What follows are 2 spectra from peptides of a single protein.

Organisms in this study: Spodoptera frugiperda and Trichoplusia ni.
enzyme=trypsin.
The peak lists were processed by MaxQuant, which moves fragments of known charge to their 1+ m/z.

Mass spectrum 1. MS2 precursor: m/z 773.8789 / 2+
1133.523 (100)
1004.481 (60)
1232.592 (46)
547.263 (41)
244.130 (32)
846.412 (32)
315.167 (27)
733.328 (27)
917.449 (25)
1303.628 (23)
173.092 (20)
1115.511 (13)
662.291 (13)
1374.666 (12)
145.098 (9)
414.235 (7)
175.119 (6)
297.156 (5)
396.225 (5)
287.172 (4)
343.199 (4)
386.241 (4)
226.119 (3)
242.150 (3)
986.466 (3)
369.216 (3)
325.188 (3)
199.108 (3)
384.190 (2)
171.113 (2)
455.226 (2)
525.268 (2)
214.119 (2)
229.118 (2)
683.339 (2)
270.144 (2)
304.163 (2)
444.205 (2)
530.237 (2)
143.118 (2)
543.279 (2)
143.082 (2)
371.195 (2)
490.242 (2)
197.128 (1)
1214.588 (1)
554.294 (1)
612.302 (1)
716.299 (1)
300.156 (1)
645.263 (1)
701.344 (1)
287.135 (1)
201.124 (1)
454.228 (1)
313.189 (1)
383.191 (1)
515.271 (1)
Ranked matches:
1. TAAAVESALADGWER (prob. 99%)
Matched peaks:
1133.523 (100) (y10)
1004.481 (60) (y9)
1232.592 (46) (y11)
547.263 (41) (y4)
244.130 (32) (b3)
846.412 (32) (y7)
315.167 (27) (b4)
733.328 (27) (y6)
917.449 (25) (y8)
1303.628 (23) (y12)
173.092 (20) (b2)
1115.511 (13) (y10-H2O)
662.291 (13) (y5)
1374.666 (12) (y13)
145.098 (9) (a2)
414.235 (7) (b5)
175.119 (6) (y1)
297.156 (5) (b4-H2O)
396.225 (5) (b5-H2O)
287.172 (4) (a4)
343.199 (4) (internal SALA)
386.241 (4) (a5)
226.119 (3) (b3-H2O)
242.150 (3) (internal AAV)
986.466 (3) (y9-H2O)
369.216 (3) (?)
325.188 (3) (?)
199.108 (3) (?)
384.190 (2) (?)
171.113 (2) (internal AV)
455.226 (2) (?)
525.268 (2) (b6-H2O)
214.119 (2) (internal AAA)
229.118 (2) (internal VE)
683.339 (2) (b8-H2O)
270.144 (2) (?)
304.163 (2) (y2)
444.205 (2) (?)
530.237 (2) (y4-NH3)
143.118 (2) (internal AV-CO)
543.279 (2) (b6)
143.082 (2) (internal AA)
371.195 (2) (internal AAVE)
490.242 (2) (y3)
197.128 (1) (?)
1214.588 (1) (y11-H2O)
554.294 (1) (?)
612.302 (1) (b7-H2O)
716.299 (1) (y6-NH3)
300.156 (1) (internal AVE)
645.263 (1) (y5-NH3)
701.344 (1) (b8)
287.135 (1) (y2-NH3)
201.124 (1) (internal VE-CO)
454.228 (1) (?)
313.189 (1) (internal AAAV)
383.191 (1) (?)
515.271 (1) (?)

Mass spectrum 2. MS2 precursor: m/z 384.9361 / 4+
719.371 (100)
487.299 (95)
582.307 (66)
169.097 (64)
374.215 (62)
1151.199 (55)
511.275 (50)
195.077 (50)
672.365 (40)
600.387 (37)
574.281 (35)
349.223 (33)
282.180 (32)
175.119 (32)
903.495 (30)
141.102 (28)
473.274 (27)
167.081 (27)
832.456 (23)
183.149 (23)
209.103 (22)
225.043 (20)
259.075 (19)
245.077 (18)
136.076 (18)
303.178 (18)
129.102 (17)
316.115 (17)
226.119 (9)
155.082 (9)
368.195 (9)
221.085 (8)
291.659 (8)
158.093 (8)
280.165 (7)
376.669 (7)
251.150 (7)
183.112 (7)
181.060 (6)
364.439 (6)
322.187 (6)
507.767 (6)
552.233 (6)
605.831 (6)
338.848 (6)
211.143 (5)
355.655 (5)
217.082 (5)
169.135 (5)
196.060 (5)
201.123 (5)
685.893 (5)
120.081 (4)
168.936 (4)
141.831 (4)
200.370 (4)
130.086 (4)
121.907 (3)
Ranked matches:
1. EM[Oxidation]IDEALHAHAQR (prob. 99%)
Matched peaks:
719.371 (100) (y6)
487.299 (95) (?)
582.307 (66) (y5)
169.097 (64) (?)
374.215 (62) (y3)
1151.199 (55) (?)
511.275 (50) (y4)
195.077 (50) (?)
672.365 (40) (?)
600.387 (37) (?)
574.281 (35) (y10 2+)
349.223 (33) (?)
282.180 (32) (?)
175.119 (32) (y1)
903.495 (30) (y8)
141.102 (28) (?)
473.274 (27) (?)
167.081 (27) (?)
832.456 (23) (y7)
183.149 (23) (?)
209.103 (22) (?)
225.043 (20) (?)
259.075 (19) (b2-H2O)
245.077 (18) (?)
136.076 (18) (?)
303.178 (18) (y2)
129.102 (17) (?)
316.115 (17) (internal DEA)
226.119 (9) (?)
155.082 (9) (?)
368.195 (9) (?)
221.085 (8) (?)
291.659 (8) (y5 2+)
158.093 (8) (y1-NH3)
280.165 (7) (?)
376.669 (7) (?)
251.150 (7) (?)
183.112 (7) (?)
181.060 (6) (?)
364.439 (6) (?)
322.187 (6) (internal ALH)
507.767 (6) (y9-H2O 2+)
552.233 (6) (?)
605.831 (6) (?)
338.848 (6) (?)
211.143 (5) (?)
355.655 (5) (?)
217.082 (5) (?)
169.135 (5) (?)
196.060 (5) (?)
201.123 (5) (?)
685.893 (5) (?)
120.081 (4) (?)
168.936 (4) (?)
141.831 (4) (?)
200.370 (4) (?)
130.086 (4) (?)
121.907 (3) (?)

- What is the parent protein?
  Enhancer of mRNA-decapping protein 4 isoform X1 (LOC113501101, A0A7E5WB31, Trichoplusia ni).

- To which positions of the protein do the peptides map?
  EMIDEALHAHAQR (961-973), TAAAVESALADGWER (974-988).

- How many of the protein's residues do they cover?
  2% coverage, from 28 of 1329 residues.